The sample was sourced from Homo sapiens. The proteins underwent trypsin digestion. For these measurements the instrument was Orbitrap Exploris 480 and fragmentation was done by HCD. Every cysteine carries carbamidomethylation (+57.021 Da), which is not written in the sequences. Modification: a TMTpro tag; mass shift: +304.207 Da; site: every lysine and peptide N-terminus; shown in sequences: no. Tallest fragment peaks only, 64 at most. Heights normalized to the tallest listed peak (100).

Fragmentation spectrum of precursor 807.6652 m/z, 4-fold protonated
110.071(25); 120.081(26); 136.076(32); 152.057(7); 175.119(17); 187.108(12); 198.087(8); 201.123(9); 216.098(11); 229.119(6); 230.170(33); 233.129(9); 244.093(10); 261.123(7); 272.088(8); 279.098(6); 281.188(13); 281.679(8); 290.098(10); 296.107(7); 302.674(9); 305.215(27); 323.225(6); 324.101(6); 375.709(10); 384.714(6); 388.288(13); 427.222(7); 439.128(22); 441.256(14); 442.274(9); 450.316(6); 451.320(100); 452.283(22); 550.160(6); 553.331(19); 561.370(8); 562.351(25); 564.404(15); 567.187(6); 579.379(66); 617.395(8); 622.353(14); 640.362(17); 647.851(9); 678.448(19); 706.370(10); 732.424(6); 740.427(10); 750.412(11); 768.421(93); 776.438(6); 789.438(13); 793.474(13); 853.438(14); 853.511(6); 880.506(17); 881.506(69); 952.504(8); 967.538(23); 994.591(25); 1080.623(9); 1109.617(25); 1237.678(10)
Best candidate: FTSQLLDQGTSQCYDVLSSDVQK
Match confidence: confident, 99%
Modifications: only the fixed ones; Calculated mass: 3226.6313 Da; Precursor mass error: +0.1 ppm; Share of listed intensity explained: 73%; Backbone bonds with an ion: 15 of 22; Organism: Homo sapiens; Measured neutral mass: 3226.632 Da; Order not fixed by the main ion series: G9-V16
Peak labels:
110.071(25) <n/a>; 120.081(26) <Imm-F>; 136.076(32) <Imm-Y>; 152.057(7) <n/a>; 175.119(17) <n/a>; 187.108(12) <n/a>; 198.087(8) <int(SQ-H2O)>; 201.123(9) <int(LS)>; 216.098(11) <int(SQ)>; 229.119(6) <int(LD)>; 230.170(33) <n/a>; 233.129(9) <n/a>; 244.093(10) <int(DQ)>; 261.123(7) <n/a>; 272.088(8) <int(SSD-H2O)>; 279.098(6) <int(YD)>; 281.188(13) <n/a>; 281.679(8) <y2-NH3++>; 290.098(10) <int(SSD)>; 296.107(7) <int(CY-CO)>; 302.674(9) <n/a>; 305.215(27) <intact tag>; 323.225(6) <n/a>; 324.101(6) <int(CY)>; 375.709(10) <n/a>; 384.714(6) <n/a>; 388.288(13) <n/a>; 427.222(7) <n/a>; 439.128(22) <int(CYD)>; 441.256(14) <n/a>; 442.274(9) <n/a>; 450.316(6) <n/a>; 451.320(100) <y1>; 452.283(22) <b1>; 550.160(6) <n/a>; 553.331(19) <b2>; 561.370(8) <y2-H2O>; 562.351(25) <y2-NH3>; 564.404(15) <n/a>; 567.187(6) <int(QCYD)>; 579.379(66) <y2>; 617.395(8) <n/a>; 622.353(14) <b3-H2O>; 640.362(17) <b3>; 647.851(9) <n/a>; 678.448(19) <y3>; 706.370(10) <n/a>; 732.424(6) <n/a>; 740.427(10) <a4>; 750.412(11) <b4-H2O>; 768.421(93) <b4>; 776.438(6) <n/a>; 789.438(13) <n/a>; 793.474(13) <y4>; 853.438(14) <n/a>; 853.511(6) <a5>; 880.506(17) <y5>; 881.506(69) <b5>; 952.504(8) <n/a>; 967.538(23) <y6>; 994.591(25) <b6>; 1080.623(9) <y7>; 1109.617(25) <b7>; 1237.678(10) <b8>